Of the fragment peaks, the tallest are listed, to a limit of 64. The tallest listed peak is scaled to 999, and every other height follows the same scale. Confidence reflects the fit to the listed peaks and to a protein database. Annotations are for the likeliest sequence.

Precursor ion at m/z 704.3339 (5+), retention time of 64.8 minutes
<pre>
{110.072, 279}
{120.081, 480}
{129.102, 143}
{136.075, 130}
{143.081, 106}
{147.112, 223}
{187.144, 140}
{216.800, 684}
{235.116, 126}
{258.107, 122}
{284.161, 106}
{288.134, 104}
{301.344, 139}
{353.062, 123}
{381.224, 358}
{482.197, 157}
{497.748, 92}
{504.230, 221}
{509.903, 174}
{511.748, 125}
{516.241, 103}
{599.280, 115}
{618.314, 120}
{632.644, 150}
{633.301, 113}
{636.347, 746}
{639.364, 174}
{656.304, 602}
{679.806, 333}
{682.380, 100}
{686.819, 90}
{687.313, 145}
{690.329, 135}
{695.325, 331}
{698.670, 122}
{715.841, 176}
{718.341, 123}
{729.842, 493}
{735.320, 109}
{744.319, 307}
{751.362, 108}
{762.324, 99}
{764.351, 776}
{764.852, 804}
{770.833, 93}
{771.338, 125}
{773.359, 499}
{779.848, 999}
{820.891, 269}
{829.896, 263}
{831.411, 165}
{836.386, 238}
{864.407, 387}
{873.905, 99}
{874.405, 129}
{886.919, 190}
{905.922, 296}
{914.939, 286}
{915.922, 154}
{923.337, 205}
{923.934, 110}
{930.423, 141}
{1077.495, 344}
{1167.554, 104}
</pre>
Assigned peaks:
147.112  y1
381.224  y3
636.347  y6
751.362  y7
1077.495  y10
679.806  y13++
744.319  y14++
779.848  y15++
836.386  y16++
886.919  y17++
930.423  y18++
718.341  b6
599.280  b10++
656.304  b11++
729.842  b12++
773.359  b13++
829.896  b14++
923.934  b16++
129.102  y1-H2O
735.320  y14-H2O++
770.833  y15-H2O++
771.338  y15-NH3++
764.351  b13-H2O++
764.852  b13-NH3++
820.891  b14-H2O++
864.407  b15-H2O++
914.939  b16-H2O++
235.116  int. HP
258.107  int. AEG
110.072  H immonium
120.081  F immonium
Top candidate: FRTPSELHNDNFSLSTIAEGSHPNDDPSAPHK
Chance of being right: 99%
Lower-ranked matches: none close
Mods: none | Calculated mass: 3516.6294 Da | Mass error: +1.0 ppm | Explained intensity: 66% | Backbone bonds with an ion: 16 of 31 | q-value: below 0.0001 | Source protein: Isoform 2 of Chondroitin sulfate proteoglycan 5 (Cspg5, Q71M36-2) | Residues: 463-494 | Taxon: Mus musculus

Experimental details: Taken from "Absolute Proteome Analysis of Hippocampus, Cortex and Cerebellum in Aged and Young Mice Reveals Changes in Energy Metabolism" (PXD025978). organism=Mus musculus. Sample conditions: strain: C57BL/10J; extract: SDS lysate, MED FASP LysC and trypsin digest. The proteins underwent trypsin digestion. Data were collected with HCD fragmentation on Q Exactive HF.